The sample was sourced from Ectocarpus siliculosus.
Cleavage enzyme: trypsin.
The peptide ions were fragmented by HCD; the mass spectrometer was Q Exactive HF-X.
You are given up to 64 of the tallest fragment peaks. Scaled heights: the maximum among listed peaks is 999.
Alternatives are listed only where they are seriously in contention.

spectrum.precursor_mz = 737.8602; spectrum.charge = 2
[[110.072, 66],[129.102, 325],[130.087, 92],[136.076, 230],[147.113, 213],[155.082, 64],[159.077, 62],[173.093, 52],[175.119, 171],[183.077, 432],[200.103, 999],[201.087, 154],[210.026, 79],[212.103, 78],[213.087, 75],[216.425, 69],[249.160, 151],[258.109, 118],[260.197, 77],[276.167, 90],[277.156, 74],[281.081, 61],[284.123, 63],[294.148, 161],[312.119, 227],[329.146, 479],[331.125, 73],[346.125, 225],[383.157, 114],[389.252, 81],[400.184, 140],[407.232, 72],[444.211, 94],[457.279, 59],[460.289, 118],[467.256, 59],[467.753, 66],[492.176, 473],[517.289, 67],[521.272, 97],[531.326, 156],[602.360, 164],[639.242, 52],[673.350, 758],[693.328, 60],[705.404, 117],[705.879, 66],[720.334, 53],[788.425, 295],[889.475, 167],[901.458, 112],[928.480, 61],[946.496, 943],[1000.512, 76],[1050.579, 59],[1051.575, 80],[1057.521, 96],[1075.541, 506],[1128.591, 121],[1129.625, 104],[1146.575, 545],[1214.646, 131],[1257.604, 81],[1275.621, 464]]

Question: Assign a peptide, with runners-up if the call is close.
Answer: AQEAEGTDAAAALTR (confidence 0.99)

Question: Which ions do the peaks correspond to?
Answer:
- 200.103: b2
- 946.496: y10
- 1146.575: y12
- 1075.541: y11
- 329.146: b3
- 1275.621: y13
- 183.077: b2-17
- 788.425: y8
- 312.119: b3-17
- 175.119: y1
- 889.475: y9
- 602.360: y6
- 531.326: y5
- 201.087: int(EA)
- 400.184: b4
- 258.109: int(QE)
- 460.289: y4
- 383.157: b4-17
- 1057.521: y11-18
- 276.167: y2
- 389.252: y3
- 1257.604: y13-18
- 159.077: int(GT)
- 928.480: y10-18
- 173.093: int(EA-28)

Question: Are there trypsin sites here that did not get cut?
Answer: No site was missed.

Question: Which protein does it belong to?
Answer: Uncharacterized protein (Esi_0232_0045, D7FSF0), residues 83 to 97.

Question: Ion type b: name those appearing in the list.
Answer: b2, b3 and b4.

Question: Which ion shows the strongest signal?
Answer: m/z 200.103 corresponds to b2, i.e. the first 2 residues (AQ), charge 1+.